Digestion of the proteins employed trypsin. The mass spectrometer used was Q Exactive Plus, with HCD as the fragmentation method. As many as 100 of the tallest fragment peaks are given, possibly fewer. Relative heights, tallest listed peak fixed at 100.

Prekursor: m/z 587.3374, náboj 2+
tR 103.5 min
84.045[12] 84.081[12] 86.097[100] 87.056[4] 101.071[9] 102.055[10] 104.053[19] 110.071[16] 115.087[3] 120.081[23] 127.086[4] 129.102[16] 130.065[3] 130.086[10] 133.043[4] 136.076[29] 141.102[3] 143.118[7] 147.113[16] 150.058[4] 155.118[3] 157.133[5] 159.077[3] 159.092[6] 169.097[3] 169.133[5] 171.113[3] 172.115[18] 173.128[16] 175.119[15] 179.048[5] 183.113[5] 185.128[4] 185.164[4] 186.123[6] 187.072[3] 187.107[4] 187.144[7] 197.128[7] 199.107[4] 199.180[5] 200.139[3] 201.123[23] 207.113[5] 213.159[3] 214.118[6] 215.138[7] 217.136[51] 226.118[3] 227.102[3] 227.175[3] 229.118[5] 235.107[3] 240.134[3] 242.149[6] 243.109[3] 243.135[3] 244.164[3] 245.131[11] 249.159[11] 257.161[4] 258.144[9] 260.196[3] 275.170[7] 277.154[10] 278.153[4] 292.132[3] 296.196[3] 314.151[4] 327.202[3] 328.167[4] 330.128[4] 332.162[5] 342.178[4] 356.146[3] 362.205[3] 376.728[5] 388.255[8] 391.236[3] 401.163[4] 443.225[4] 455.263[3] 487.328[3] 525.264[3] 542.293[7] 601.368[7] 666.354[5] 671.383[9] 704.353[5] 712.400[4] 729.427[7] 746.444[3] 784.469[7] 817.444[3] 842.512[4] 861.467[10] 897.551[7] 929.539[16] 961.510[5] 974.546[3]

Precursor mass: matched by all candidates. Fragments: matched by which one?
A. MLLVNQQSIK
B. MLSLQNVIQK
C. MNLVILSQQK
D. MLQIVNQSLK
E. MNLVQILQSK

Answer: B (MLSLQNVIQK).

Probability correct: 99%
Labelled peaks: 147.113 = y1 | 275.170 = y2 | 388.255 = y3 | 487.328 = y4 | 601.368 = y5 | 729.427 = y6 | 842.512 = y7 | 929.539 = y8 | 245.131 = b2 | 332.162 = b3 | 129.102 = y1-H2O | 130.086 = y1-NH3 | 257.161 = y2-H2O | 258.144 = y2-NH3 | 712.400 = y6-NH3 | 314.151 = b3-H2O | 217.136 = a2 | 327.202 = int NVI | 342.178 = int QNV | 443.225 = int SLQN | 455.263 = int LQNV | 84.045 = immonium Q-NH3 | 84.081 = immonium K-NH3 | 86.097 = immonium L/I | 87.056 = immonium N | 101.071 = immonium Q | 104.053 = immonium M